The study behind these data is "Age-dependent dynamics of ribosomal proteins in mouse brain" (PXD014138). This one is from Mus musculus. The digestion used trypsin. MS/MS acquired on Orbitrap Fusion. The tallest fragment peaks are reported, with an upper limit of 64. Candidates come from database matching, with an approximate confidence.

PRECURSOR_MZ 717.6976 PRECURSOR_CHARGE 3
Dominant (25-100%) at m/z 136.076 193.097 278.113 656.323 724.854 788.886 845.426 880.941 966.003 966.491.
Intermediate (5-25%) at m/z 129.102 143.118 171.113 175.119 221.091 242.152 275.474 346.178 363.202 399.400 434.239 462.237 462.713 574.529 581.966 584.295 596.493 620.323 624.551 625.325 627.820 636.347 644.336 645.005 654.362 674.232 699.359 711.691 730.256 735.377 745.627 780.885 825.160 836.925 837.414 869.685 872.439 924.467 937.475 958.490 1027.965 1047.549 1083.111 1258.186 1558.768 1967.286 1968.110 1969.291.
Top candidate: GYGIALQHGSPYRDVFSQR (confidence 0.99)
Modifications: none
Elemental formula: C96H143N29O28
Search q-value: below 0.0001
Source protein: Glutamate receptor ionotropic, delta-2 (Grid2, Q61625)
Observed mass: 2150.071 Da
Interpreted peaks: y15^2 (880.941), y13^2 (788.886), y12^2 (724.854), y11^2 (656.323), y14^2 (845.426), y17^2 (966.003), b3 (278.113), a2 (193.097), b10-H2O (966.491), imm Y (136.076), y1 (175.119), y17^3 (644.336), internal GI-CO (143.118), internal GI (171.113), y5 (636.347), y16^2 (937.475), b16-H2O^2 (872.439), internal LQ (242.152), y13-H2O (1558.768), b2 (221.091), p-H2O^3 (711.691), y9^2 (584.295), y16^3 (625.325), y10^2 (627.820), b5 (462.237), a5 (434.239), y18^2 (1047.549), y14-NH3^2 (836.925)